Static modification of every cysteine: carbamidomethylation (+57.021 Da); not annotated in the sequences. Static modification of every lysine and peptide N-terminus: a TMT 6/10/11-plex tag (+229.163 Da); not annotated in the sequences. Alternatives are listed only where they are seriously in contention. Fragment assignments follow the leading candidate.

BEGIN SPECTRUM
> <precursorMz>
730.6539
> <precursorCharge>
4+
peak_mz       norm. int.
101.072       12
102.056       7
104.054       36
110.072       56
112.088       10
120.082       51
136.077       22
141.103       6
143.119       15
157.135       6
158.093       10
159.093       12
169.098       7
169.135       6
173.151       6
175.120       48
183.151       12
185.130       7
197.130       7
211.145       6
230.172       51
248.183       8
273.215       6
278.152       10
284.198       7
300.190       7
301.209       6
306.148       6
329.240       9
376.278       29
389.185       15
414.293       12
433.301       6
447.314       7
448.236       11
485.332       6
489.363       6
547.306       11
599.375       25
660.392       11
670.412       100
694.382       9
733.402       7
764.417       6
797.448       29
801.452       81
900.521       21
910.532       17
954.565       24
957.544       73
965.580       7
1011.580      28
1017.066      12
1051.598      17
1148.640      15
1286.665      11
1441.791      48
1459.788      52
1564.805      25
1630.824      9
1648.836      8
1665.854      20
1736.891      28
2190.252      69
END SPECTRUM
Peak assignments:
m/z 175.12: y1 +R
m/z 448.24: y4 +AMA
m/z 547.31: y5 +V
m/z 660.39: y6 +L
m/z 797.45: y7 +H
m/z 910.53: y8 +I
m/z 1011.58: y9 +T
m/z 1148.64: y10 +H
m/z 1564.81: y15
m/z 1665.85: y16 +T
m/z 1736.89: y17 +A
m/z 301.21: b1 +A
m/z 414.29: b2 +I
m/z 485.33: b3 +A
m/z 599.38: b4 +N
m/z 670.41: b5 +A
m/z 801.45: b6 +M
m/z 900.52: b7 +V
m/z 957.54: b8 +G
m/z 158.09: y1-NH3
m/z 1648.84: y16-NH3
m/z 273.22: a1
m/z 157.14: int IA-CO
m/z 185.13: int IA
m/z 284.20: int GLL
m/z 104.05: imm(M)
m/z 110.07: imm(H)
m/z 112.09: imm(R-NH3)
m/z 230.17: cleaved tag
Assignment: AIANAMVGLLATGGSTNHTIHLVAMAR [0.99]
Modifications: only the fixed ones | Molecular formula: C123[13C]4H216N37[15N]O36S2 | Monoisotopic mass: 2918.5785 Da | Precursor mass error: +2.7 ppm | Matched intensity: 59% | Backbone bonds with an ion: 19 of 26 | Protein match: Phosphogluconate dehydratase (edd1, Q0KCF2) | Taxon: Cupriavidus necator | Order not shown by the fragments: G13-N17, A24-A26

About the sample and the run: In terms of species, the sample is from Cupriavidus necator H16. Conditions of this sample: strain: H16; material: cells. Proteolytic enzyme: trypsin. Instrument: Q Exactive. These are deconvoluted peaks, so an ion of higher charge, the precursor included, can appear at its 1+ m/z.